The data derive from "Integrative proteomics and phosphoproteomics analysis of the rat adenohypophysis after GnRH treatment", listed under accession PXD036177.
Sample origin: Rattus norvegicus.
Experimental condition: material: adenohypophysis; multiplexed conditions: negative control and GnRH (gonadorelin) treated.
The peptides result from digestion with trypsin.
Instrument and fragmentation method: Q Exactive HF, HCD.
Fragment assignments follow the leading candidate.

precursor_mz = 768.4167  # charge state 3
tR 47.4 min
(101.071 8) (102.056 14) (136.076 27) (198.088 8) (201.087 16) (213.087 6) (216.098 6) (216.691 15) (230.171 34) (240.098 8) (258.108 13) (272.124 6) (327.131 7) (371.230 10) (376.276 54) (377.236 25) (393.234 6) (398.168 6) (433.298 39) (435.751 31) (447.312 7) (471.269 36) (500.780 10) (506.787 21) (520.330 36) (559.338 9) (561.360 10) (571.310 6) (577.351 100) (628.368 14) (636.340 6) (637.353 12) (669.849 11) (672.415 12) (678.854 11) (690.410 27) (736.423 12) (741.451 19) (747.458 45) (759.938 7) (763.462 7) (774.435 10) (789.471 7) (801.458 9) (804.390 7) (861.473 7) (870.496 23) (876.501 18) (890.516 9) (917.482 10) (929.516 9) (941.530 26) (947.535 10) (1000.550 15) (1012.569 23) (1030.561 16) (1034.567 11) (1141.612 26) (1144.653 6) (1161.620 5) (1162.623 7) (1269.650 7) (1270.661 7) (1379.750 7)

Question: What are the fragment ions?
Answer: immonium Q = 101.071, immonium E = 102.056, internal-QS-H2O = 198.088, internal-EA = 201.087, internal-QS = 216.098, cleaved tag = 230.171, internal-EQ-H2O = 240.098, internal-EQ = 258.108, internal-EAA = 272.124, y1+ = 376.276, b1+ = 377.236, y2+ = 433.298, y3+ = 520.330, y4-H2O+ = 559.338, y4+ = 577.351, b4+ = 628.368, b5+ = 741.451, y6+ = 747.458, b6+ = 870.496, y7+ = 876.501, b7+ = 941.530, y8+ = 947.535, b8+ = 1012.569, y9+ = 1034.567, b9+ = 1141.612, y10+ = 1162.623

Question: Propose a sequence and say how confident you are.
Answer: (+229.16)-FPPGLEAAEQSAEGLGSGK(+229.16)
ID confidence: 99%
Next best: nothing close
Probable co-eluting peptide: (+229.16)-YLGLSPWDK(+229.16) (2+, m/z 768.95): y4+ = 774.435, y5+ = 861.473, y8+ = 1144.653, b8+ = 1161.620